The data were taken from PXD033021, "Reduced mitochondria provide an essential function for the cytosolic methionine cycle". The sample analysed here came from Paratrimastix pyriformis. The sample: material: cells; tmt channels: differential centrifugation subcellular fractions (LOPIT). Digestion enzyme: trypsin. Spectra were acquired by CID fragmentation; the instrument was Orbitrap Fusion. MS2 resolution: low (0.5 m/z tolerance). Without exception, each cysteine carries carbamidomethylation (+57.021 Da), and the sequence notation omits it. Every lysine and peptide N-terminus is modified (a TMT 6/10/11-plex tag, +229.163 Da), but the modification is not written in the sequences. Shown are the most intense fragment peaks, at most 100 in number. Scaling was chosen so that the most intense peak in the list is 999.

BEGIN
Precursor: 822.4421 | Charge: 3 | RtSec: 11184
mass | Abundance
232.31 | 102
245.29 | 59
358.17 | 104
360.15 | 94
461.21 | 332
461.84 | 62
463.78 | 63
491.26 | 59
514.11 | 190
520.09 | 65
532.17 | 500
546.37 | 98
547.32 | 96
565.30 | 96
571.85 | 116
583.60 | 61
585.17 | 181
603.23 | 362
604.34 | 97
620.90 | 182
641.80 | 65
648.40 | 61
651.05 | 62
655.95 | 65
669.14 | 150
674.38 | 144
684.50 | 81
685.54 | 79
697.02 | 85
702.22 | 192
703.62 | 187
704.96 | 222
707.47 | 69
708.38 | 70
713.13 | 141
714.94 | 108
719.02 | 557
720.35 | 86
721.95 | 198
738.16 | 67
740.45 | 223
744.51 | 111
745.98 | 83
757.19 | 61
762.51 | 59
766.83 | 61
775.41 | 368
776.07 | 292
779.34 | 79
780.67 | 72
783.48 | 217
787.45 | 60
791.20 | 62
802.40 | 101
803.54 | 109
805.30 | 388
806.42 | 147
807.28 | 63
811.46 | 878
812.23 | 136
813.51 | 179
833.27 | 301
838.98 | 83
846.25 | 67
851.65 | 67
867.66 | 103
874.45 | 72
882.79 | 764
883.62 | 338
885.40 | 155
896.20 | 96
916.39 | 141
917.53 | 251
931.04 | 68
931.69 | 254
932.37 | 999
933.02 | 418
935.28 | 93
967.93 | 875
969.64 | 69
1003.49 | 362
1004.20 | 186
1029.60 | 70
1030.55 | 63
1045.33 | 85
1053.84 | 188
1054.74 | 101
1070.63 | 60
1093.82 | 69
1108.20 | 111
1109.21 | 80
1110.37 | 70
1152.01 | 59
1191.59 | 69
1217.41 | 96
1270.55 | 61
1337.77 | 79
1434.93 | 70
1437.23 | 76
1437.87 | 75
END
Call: GTQTYSLLDEVLDVVAATQGR
Certainty: almost certain, 99%
Modifications: only the fixed ones
From protein: Cell cycle checkpoint control protein RAD9A (PAPYR_4440, A0ABQ8UKD4)
Residues: 1415-1435
Peaks accounted for:
360.15 → y3
461.21 → y4
532.17 → y5
603.23 → y6
702.22 → y7
916.39 → y9
1029.60 → y10
565.30 → y11++
1337.77 → b10
669.14 → b10++
719.02 → b11++
775.41 → b12++
833.27 → b13++
882.79 → b14++
932.37 → b15++
967.93 → b16++
1003.49 → b17++
1053.84 → b18++
514.11 → y5-H2O
585.17 → y6-H2O
1191.59 → b9-NH3
604.34 → y6 13C